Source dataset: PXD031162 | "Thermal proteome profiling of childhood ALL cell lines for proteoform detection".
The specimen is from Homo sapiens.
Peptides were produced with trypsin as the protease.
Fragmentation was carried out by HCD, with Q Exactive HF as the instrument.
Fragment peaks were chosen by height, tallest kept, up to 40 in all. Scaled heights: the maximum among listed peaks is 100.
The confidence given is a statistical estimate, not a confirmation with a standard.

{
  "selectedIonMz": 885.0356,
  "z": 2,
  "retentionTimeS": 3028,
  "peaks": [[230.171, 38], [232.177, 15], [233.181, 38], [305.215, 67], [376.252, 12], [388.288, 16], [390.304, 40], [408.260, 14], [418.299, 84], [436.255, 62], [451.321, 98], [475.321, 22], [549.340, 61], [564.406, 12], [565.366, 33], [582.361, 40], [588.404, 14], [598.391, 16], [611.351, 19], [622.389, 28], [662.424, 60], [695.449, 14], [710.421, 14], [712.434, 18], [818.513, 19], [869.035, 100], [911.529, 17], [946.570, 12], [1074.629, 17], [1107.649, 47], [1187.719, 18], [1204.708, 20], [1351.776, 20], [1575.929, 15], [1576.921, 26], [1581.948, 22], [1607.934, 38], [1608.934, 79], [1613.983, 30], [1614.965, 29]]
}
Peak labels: 451.321: y1 +K[+304.2071], 582.361: y2 +M, 695.449: y3 +I, 1204.708: y8, 1351.776: y9 +F, 418.299: b1 +[+304.2071]-I, 565.366: b2 +F, 622.389: b3 +G, 818.513: b5 +PV, 946.570: b6 +Q, 1074.629: b7 +Q, 1187.719: b8 +I, 390.304: a1, 305.215: whole tag
Sequence: [+304.2071]-IFGPVQQIMK[+304.2071], probability 0.99
Formula: C70[13C]14H139N15[15N]4O19S | Intensity explained: 38% | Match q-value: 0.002 | Source protein: Aldehyde dehydrogenase 1A1 (ALDH1A1, P00352) | Location: 401-410 | Species: Homo sapiens | Cleavage: one end was not made by the enzyme | Order not fixed by the main ion series: P4-V5